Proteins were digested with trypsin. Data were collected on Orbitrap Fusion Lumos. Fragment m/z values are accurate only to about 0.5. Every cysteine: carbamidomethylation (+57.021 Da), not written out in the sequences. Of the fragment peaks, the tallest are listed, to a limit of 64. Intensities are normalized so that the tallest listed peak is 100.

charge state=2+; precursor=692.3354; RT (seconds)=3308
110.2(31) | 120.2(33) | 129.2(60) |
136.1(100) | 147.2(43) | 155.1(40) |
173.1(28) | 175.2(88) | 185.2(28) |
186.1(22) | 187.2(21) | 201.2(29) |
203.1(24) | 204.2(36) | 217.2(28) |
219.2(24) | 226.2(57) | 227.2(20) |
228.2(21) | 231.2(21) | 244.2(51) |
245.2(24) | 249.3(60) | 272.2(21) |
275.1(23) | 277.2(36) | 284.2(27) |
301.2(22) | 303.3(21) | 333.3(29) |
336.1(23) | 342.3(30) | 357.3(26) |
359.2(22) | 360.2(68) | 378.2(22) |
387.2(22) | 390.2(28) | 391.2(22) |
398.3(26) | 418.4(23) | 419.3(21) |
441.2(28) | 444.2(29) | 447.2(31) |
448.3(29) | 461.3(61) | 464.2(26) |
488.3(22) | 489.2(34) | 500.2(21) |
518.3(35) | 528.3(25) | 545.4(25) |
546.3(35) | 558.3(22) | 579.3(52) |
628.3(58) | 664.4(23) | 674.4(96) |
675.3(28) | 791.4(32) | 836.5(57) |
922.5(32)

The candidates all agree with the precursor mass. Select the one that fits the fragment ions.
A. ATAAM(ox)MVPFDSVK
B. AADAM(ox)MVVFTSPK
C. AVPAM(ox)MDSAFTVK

Option A. Matches among the b and y ions: 8 for A, 4 for B and 2 for C.

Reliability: probable, 95%
Next best: ATAAMM(ox)VPFDSVK [unlikely, 5%]
Fragment annotation (best match): 147.2 is y1 | 333.3 is y3 | 791.4 is y7 | 922.5 is y8 | 173.1 is b2 | 244.2 is b3 | 129.2 is y1-H2O | 228.2 is y2-H2O | 155.1 is b2-H2O | 226.2 is b3-H2O | 444.2 is b5-H2O | 120.2 is Imm-F